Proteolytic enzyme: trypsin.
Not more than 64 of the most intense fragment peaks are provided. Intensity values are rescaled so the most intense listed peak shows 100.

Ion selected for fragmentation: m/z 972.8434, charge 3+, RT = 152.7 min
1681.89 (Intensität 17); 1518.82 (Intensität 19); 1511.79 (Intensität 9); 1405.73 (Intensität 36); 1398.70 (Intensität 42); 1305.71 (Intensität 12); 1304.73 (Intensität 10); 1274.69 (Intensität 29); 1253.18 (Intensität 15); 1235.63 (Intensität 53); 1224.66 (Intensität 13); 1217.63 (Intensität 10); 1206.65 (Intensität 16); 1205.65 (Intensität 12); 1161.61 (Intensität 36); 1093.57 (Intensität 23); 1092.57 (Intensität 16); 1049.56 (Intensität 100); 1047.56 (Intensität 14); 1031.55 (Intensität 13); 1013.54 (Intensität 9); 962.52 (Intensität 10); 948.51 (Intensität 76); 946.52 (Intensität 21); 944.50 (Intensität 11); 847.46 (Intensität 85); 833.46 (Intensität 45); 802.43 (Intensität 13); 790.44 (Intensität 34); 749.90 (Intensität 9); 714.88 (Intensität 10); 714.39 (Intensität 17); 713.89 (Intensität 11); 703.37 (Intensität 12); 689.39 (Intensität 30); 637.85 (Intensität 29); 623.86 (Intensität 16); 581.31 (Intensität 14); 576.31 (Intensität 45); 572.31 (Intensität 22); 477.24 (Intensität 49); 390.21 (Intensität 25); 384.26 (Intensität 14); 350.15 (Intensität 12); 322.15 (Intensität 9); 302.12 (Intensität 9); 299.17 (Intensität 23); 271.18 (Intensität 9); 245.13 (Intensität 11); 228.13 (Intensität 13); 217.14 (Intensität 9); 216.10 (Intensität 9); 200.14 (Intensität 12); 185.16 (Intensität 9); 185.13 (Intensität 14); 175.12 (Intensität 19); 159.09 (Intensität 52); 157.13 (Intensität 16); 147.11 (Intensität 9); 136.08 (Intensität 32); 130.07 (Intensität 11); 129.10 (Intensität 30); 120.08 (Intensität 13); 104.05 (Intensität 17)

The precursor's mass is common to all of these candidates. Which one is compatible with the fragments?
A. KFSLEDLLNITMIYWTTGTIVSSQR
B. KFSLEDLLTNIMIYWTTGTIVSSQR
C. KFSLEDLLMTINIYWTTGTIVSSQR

Option B.

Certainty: 99%
Matched peaks: {"y1": 175.12, "y3": 390.21, "y4": 477.24, "y5": 576.31, "y6": 689.39, "y7": 790.44, "y8": 847.46, "y9": 948.51, "y10": 1049.56, "y11": 1235.63, "y12": 1398.70, "y13": 1511.79, "b8": 946.52, "b9": 1047.56, "b10": 1161.61, "b10^2": 581.31, "b11": 1274.69, "b11^2": 637.85, "b12": 1405.73, "b12^2": 703.37, "b13": 1518.82, "b14": 1681.89, "y10-18": 1031.55, "y11-18": 1217.63, "b10-18^2": 572.31, "int NI-28": 200.14, "int TN": 216.10, "int IM-28": 217.14, "int NI": 228.13, "int IM": 245.13, "int YW-28": 322.15, "int YW": 350.15, "imm(M)": 104.05, "imm(F)": 120.08, "imm(Y)": 136.08, "imm(W)": 159.09}